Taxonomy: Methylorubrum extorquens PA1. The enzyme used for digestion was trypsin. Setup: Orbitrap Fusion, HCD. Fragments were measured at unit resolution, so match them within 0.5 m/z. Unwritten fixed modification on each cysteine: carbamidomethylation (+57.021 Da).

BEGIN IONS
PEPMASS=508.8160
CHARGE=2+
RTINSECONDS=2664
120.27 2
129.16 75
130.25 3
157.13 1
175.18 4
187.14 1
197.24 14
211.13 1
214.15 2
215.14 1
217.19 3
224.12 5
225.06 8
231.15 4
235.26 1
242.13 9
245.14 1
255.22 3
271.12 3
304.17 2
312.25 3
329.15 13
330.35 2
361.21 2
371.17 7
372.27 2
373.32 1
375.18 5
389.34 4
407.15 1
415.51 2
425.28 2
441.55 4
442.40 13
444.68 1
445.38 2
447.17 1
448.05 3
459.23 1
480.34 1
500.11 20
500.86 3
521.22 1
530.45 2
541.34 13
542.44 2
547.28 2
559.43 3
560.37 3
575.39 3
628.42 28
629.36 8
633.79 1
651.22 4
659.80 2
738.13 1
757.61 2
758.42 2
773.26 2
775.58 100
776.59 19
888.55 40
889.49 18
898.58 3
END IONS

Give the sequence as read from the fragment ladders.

Given a precursor m/z of 508.8160 and a charge of 2+, the neutral mass equals 1015.617 Da.

y series, C-terminal end first, starting from the mass of water plus a proton (19.018):
y1 175.18: +156.16 = R
y3 329.15: +153.97 = a gap, perhaps G + P
y4 442.40: +113.25 = L/I
y5 541.34: +98.94 = V
y6 628.42: +87.08 = S
y7 775.58: +147.16 = F
y8 888.55: +112.97 = L/I
End of the y ladder to MH+: 128.07 = K/Q

b series from the N-terminal end, starting value H+ (1.007):
b2 242.13: +241.12 = a gap, perhaps K/Q + L/I
b3 389.34: +147.21 = F
b? 575.39: +186.05 = a gap, perhaps W, or A + D, or E + G, or S + V

Putting the steps together: (K/Q)LFSVL<gap 153.97>R. This is not a full sequence. L = Leu or Ile.

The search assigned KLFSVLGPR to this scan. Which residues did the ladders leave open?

- GP: calculated 154.074, observed 153.97
Peptide mass: 1015.618 Da (calculated).

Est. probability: 0.99
Assignments:
- imm F, 120.27
- y1, 175.18
- b2-H2O, 224.12
- b2-NH3, 225.06
- b2, 242.13
- y2-NH3, 255.22
- y3-NH3, 312.25
- y3, 329.15
- b3-H2O, 371.17
- b3, 389.34
- y4-NH3, 425.28
- y4, 442.40
- p-H2O^2+, 500.11
- y5, 541.34
- y5 isotope, 542.44
- b5, 575.39
- y6, 628.42
- y6 isotope, 629.36
- y7-H2O, 757.61
- y7, 775.58
- y7 isotope, 776.59
- y8, 888.55
- y8 isotope, 889.49